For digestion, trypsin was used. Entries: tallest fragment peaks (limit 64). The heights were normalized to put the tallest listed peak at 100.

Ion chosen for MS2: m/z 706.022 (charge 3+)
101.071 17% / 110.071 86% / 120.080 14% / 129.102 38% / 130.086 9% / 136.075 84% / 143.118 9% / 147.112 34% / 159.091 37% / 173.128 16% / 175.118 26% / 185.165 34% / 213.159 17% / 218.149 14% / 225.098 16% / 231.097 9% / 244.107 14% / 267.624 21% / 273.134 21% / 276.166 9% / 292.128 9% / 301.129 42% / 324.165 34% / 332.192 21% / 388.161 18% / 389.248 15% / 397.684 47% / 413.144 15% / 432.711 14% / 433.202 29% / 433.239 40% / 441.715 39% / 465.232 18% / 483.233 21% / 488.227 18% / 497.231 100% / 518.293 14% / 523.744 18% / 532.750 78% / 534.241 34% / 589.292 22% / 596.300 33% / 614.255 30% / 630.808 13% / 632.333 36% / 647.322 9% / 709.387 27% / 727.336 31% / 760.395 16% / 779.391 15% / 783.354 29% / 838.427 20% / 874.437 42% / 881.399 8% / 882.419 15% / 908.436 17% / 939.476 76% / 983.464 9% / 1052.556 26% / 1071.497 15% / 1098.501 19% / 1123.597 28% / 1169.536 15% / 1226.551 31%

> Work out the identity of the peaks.
147.112 y1 +K
218.149 y2 +A
332.192 y3 +N
433.239 y4 +T
596.300 y5 +Y
709.387 y6 +L
838.427 y7 +E
939.476 y8 +T
1052.556 y9 +I
1123.597 y10 +A
225.098 b2 +HS
534.241 b5 +TAH
267.624 b5++
647.322 b6 +L
324.165 b6++
397.684 b7++ +M[+15.9949]
433.202 b8++ +A
497.231 b9++ +Q
532.750 b10++ +A
589.292 b11++ +I
129.102 y1-H2O
130.086 y1-NH3
488.227 b9-H2O++
523.744 b10-H2O++
630.808 b12-H2O++
231.097 int(TE)
101.071 immonium Q
110.071 immonium H
136.075 immonium Y

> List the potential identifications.
HSTAHLM[+15.9949]AQAITELYTNAK 0.99